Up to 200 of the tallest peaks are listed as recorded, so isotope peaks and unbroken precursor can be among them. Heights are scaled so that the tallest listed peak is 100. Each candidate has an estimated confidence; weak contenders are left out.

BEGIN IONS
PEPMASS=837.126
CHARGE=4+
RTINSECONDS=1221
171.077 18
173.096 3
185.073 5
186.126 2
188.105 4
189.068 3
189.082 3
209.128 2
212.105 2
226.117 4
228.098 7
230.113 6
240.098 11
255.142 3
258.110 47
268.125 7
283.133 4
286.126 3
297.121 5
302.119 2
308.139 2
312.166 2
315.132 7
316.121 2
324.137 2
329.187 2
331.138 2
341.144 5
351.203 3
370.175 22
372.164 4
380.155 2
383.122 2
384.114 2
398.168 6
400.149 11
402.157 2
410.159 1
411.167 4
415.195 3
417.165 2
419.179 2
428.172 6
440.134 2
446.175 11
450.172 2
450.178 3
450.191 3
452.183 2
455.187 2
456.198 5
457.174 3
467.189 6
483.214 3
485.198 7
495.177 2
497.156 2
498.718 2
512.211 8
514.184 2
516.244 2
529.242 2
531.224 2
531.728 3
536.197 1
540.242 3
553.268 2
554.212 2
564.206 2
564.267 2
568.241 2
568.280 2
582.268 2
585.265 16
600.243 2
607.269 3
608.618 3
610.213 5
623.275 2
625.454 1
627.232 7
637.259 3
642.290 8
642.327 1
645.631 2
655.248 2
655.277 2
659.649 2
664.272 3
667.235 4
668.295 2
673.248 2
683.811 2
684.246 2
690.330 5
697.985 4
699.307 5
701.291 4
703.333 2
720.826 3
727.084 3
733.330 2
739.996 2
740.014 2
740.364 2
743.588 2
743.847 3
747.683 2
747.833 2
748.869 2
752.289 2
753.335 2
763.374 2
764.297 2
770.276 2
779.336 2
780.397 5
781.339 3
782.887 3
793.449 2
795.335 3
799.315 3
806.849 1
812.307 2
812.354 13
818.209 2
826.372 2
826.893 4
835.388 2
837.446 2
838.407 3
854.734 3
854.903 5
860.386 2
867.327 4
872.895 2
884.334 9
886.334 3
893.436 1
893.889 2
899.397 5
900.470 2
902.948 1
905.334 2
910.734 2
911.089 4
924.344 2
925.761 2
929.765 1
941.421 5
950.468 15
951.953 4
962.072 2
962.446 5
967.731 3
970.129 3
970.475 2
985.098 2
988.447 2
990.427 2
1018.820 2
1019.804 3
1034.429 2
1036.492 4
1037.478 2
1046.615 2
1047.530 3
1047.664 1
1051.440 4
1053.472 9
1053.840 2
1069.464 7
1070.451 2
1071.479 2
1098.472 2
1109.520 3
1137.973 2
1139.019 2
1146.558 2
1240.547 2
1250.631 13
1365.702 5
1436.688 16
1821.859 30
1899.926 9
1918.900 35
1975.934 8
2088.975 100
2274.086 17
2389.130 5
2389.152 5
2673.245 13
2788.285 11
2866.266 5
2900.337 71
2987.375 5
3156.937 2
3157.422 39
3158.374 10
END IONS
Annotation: {"173.096": "y3^2 +GP[Oxidation]R", "780.397": "y8", "950.468": "y10 +P[Oxidation]G", "1250.631": "y13 +SGR", "690.330": "y14^2 +E", "1436.688": "y15 +G", "782.887": "y16^2 +Q", "854.903": "y18^2 +GS", "1821.859": "y19 +P[Oxidation]", "1918.900": "y20 +P", "1975.934": "y21 +G", "2088.975": "y22 +P[Oxidation]", "2274.086": "y24 +GK", "2389.130": "y25 +D", "2673.245": "y28 +P[Oxidation]GN", "929.765": "y30^3 +GG", "2900.337": "y31 +P[Oxidation]", "2987.375": "y32 +S", "3157.422": "y34 +P[Oxidation]G", "189.068": "b2 +GM", "302.119": "b3 +P[Oxidation]", "446.175": "b5 +GS", "415.195": "y4-NH3", "568.280": "y6-H2O", "763.374": "y8-NH3", "1146.558": "y12-NH3", "1036.492": "y22-NH3^2", "655.248": "b8-H2O", "171.077": "int P[Oxidation]G", "186.126": "int GK", "228.098": "int P[Oxidation]GG", "240.098": "int P[Oxidation]GS-H2O", "258.110": "int P[Oxidation]GS", "297.121": "int QGE-H2O", "315.132": "int QGE", "341.144": "int P[Oxidation]GGP[Oxidation]", "398.168": "int P[Oxidation]GGP[Oxidation]G", "400.149": "int P[Oxidation]GND", "485.198": "int P[Oxidation]GSP[Oxidation]GG", "512.211": "int P[Oxidation]GGP[Oxidation]GN", "540.242": "int PP[Oxidation]GSQG", "585.265": "int P[Oxidation]GNDGK"}
Plausible peptides:
* GMP[Oxidation]GSP[Oxidation]GGP[Oxidation]GNDGKP[Oxidation]GPP[Oxidation]GSQGESGRP[Oxidation]GPPGPSGP[Oxidation]R [very weak]

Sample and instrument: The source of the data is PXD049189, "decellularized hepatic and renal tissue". The sample was prepared from Mus musculus. Enzymatic digestion was performed using trypsin. The instrument was impact II.